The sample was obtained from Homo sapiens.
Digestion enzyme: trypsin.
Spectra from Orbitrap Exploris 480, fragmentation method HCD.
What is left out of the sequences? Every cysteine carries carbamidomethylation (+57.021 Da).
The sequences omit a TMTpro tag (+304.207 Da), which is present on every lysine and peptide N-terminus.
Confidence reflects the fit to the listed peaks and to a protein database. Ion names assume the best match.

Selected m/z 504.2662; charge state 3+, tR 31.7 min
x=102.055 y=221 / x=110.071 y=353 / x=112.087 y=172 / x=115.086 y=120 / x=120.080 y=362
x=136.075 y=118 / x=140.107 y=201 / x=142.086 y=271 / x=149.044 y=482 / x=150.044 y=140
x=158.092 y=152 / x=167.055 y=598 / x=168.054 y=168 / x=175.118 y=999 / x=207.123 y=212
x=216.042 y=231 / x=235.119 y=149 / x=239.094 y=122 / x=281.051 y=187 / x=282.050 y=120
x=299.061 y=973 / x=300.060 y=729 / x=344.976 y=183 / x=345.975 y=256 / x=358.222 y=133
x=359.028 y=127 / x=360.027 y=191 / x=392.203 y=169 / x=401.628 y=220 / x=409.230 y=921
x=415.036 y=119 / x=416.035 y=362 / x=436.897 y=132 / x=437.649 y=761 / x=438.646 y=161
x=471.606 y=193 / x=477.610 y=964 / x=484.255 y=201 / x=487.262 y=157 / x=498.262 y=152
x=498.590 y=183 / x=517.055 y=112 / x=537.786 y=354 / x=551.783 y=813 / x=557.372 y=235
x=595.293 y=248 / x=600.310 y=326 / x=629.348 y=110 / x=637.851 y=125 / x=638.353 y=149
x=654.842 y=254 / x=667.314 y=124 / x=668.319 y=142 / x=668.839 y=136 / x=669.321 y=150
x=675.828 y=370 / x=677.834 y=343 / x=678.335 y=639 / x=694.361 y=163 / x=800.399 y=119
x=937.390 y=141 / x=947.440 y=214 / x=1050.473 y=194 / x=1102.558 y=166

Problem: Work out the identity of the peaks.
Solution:
- y1, 175.118
- y3, 409.230
- y5, 595.293
- y6, 694.361
- y7, 937.390
- y8, 1050.473
- b5²⁺, 487.262
- b6, 1102.558
- b6²⁺, 551.783
- b7²⁺, 600.310
- b8²⁺, 668.839
- y1-NH3, 158.092
- y3-NH3, 392.203
- b2-NH3, 557.372
- b3-NH3, 800.399
- parent-H3PO4³⁺, 471.606
- parent-H2O³⁺, 498.262
- parent-NH3³⁺, 498.590
- immonium E, 102.055
- immonium H, 110.071
- immonium R-NH3, 112.087
- immonium Y, 136.075
- immonium Y(ph), 216.042

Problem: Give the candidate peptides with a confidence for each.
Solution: RLY[+79.9663]VGEPHR (99%)

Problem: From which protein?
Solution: Uncharacterized protein C6orf132 (C6orf132, Q5T0Z8), residues 1065 to 1073.

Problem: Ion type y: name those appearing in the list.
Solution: y1, y3, y5, y6, y7 and y8.